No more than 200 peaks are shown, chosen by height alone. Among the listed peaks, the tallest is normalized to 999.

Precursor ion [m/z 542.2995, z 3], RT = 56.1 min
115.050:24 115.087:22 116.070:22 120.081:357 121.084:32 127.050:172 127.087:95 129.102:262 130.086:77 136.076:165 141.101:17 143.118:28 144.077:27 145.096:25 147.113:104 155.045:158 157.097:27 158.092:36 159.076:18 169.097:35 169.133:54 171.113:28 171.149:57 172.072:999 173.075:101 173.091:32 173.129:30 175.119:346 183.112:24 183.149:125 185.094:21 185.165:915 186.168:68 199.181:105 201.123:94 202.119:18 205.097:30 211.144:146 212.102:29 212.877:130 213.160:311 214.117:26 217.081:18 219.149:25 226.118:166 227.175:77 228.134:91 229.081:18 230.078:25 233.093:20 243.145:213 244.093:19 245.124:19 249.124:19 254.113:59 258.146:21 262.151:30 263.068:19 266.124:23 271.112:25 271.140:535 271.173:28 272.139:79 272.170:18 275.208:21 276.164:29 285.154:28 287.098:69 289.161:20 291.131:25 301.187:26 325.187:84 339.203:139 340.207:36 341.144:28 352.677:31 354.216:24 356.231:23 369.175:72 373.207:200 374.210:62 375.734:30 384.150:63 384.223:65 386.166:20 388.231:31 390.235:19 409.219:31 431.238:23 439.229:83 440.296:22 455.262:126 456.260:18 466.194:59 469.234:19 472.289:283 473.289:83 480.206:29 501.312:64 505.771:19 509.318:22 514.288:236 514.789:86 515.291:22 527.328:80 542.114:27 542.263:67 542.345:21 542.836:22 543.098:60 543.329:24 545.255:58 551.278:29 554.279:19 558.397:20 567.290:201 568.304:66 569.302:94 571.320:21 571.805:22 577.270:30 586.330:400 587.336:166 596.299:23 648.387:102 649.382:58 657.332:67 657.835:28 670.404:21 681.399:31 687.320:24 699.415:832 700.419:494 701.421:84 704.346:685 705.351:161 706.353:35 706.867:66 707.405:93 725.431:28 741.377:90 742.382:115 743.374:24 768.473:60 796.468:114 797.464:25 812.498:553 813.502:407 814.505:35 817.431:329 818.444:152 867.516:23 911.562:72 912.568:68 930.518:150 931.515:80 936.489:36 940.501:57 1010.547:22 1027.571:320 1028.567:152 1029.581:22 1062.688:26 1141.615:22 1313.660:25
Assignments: {"175.119": "y1 +R", "276.164": "y2 +T", "439.229": "y3 +Y", "567.290": "y4 +Q", "704.346": "y5 +H", "352.677": "y5++", "817.431": "y6 +I", "409.219": "y6++", "930.518": "y7 +L", "1027.571": "y8 +P", "514.288": "y8++", "1141.615": "y9 +N", "1313.660": "y11 +GD", "657.332": "y11++", "706.867": "y12++ +V", "213.160": "b2 +LV", "158.092": "y1-NH3", "687.320": "y5-NH3", "1010.547": "y8-NH3", "505.771": "y8-NH3++", "185.165": "a2", "287.098": "int(GDN)", "325.187": "int(NPL)", "384.150": "int(GDNP)", "386.166": "int(VGDN)", "136.076": "Y immonium", "186.168": "a2 isotope", "514.789": "y8++ isotope", "515.291": "y8++ 2nd isotope", "657.835": "y11++ isotope", "705.351": "y5 isotope", "706.353": "y5 2nd isotope", "931.515": "y7 isotope", "1028.567": "y8 isotope"}
Ranked matches:
#1 LVVGDNPLIHQYTR	99%
Modified residues: none
Calculated mass: 1623.8733 Da
Precursor mass error: +2.1 ppm
Cleavages seen: 11 of 13
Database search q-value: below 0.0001

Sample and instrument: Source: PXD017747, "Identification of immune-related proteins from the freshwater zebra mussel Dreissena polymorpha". Organism: Dreissena polymorpha. The peptides come from proteins digested with trypsin. For these measurements the instrument was Q Exactive HF.